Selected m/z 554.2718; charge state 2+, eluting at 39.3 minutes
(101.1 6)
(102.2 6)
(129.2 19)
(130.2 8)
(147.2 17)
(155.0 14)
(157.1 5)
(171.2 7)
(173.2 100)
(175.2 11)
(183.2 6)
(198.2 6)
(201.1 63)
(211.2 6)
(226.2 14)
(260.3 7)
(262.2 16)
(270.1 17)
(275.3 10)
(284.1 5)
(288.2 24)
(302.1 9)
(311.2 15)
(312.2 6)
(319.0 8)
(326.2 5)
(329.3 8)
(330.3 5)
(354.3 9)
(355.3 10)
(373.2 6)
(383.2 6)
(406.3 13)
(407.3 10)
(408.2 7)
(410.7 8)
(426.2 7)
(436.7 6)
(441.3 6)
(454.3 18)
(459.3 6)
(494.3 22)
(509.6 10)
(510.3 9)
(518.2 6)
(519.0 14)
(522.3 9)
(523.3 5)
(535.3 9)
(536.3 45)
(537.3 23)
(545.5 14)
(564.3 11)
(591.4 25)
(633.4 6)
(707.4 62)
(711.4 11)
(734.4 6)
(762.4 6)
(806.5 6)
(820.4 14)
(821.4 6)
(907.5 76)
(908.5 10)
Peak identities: 147.2: y1, 275.3: y2, 406.3: y3, 535.3: y4, 707.4: y6, 354.3: y6^2, 820.4: y7, 410.7: y7^2, 907.5: y8, 454.3: y8^2, 519.0: y9^2, 201.1: b2, 288.2: b3, 129.2: y1-18, 518.2: y4-17, 183.2: b2-18, 270.1: b3-18, 383.2: b4-18, 173.2: a2, 260.3: a3, 373.2: a4, 545.5: precursor-18^2, 821.4: y7 isotope, 908.5: y8 isotope
Sequences that fit:
- AESIGDEMKK (confidence 0.99)
Formula: C45H78N12O18S; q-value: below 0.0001

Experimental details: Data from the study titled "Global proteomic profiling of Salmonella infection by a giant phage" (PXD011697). Material from Salmonella phage SPN3US was analysed. The proteins underwent trypsin digestion. Note that the instrument was Orbitrap Fusion Lumos. MS2 resolution: low (0.5 m/z tolerance).